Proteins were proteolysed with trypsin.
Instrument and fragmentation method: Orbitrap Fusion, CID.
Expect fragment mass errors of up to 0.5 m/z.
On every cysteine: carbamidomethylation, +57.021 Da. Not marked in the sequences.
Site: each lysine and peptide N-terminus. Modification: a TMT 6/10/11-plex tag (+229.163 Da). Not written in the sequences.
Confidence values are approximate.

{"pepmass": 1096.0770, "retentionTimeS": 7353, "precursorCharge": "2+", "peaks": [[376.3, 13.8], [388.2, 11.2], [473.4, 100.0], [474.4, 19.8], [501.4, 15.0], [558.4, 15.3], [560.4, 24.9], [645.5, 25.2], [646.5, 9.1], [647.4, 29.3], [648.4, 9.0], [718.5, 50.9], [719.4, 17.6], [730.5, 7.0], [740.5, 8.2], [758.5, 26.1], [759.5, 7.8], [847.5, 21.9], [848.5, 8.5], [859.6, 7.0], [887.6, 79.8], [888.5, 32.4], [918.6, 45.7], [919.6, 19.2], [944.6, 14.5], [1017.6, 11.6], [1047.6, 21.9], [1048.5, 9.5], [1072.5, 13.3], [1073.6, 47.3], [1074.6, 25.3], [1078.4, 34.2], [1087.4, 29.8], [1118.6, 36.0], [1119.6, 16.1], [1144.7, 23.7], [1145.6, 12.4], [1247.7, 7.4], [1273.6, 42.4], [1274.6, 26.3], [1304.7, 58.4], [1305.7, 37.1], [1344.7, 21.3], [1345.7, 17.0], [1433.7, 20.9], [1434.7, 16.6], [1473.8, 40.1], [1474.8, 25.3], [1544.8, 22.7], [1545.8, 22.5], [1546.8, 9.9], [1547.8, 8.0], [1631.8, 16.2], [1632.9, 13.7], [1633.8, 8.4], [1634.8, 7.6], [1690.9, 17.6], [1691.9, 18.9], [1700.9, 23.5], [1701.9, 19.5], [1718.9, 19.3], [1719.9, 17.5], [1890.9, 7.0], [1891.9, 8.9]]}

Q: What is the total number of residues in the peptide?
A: 18 residues.

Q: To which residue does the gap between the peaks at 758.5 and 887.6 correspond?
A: The observed gap, 129.1, agrees with the residue mass of glutamate (E), 129.0.

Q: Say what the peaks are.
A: {"376.3": "y(1)", "388.2": "b(2)", "473.4": "y(2) or a(3)", "501.4": "b(3)", "558.4": "b(4)", "560.4": "y(3)", "645.5": "b(5)", "646.5": "b(5) 13C", "647.4": "y(4)", "648.4": "y(4) 13C", "718.5": "y(5)", "719.4": "y(5) 13C", "730.5": "a(6)", "740.5": "b(6)-H2O", "758.5": "b(6)", "759.5": "b(6) 13C", "847.5": "y(6)", "848.5": "y(6) 13C", "859.6": "a(7)", "887.6": "b(7)", "888.5": "b(7) 13C", "918.6": "y(7)", "919.6": "y(7) 13C", "944.6": "b(8)", "1047.6": "y(8)", "1048.5": "y(8) 13C", "1073.6": "b(9)", "1074.6": "b(9) 13C", "1087.4": "prec-H2O^2", "1118.6": "y(9)", "1119.6": "y(9) 13C", "1144.7": "b(10)", "1145.6": "b(10) 13C", "1247.7": "y(10)", "1273.6": "b(11)", "1274.6": "b(11) 13C", "1304.7": "y(11)", "1305.7": "y(11) 13C", "1344.7": "b(12)", "1345.7": "b(12) 13C", "1433.7": "y(12)", "1434.7": "y(12) 13C", "1473.8": "b(13)", "1474.8": "b(13) 13C", "1544.8": "b(14)", "1545.8": "b(14) 13C", "1546.8": "y(13)", "1547.8": "y(13) 13C", "1631.8": "b(15)", "1632.9": "b(15) 13C", "1633.8": "y(14)", "1634.8": "y(14) 13C", "1690.9": "y(15)", "1691.9": "y(15) 13C", "1700.9": "b(16)-H2O", "1701.9": "b(16)-H2O 13C", "1718.9": "b(16)", "1719.9": "b(16) 13C", "1890.9": "y(17)", "1891.9": "y(17) 13C"}

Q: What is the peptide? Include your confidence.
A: ASLGSLEGEAEAEASSPK
Est. probability: 0.99

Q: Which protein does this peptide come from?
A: Neuroblast differentiation-associated protein AHNAK (AHNAK, Q09666), residues 5748 to 5765.

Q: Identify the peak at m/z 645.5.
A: Peak at m/z 645.5, assigned b(5): the first 5 residues (ASLGS), charge 1+.

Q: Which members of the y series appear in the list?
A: y1, y3, y4, y5, y6, y7, y8, y9, y10, y11, y12, y13, y14, y15 and y17.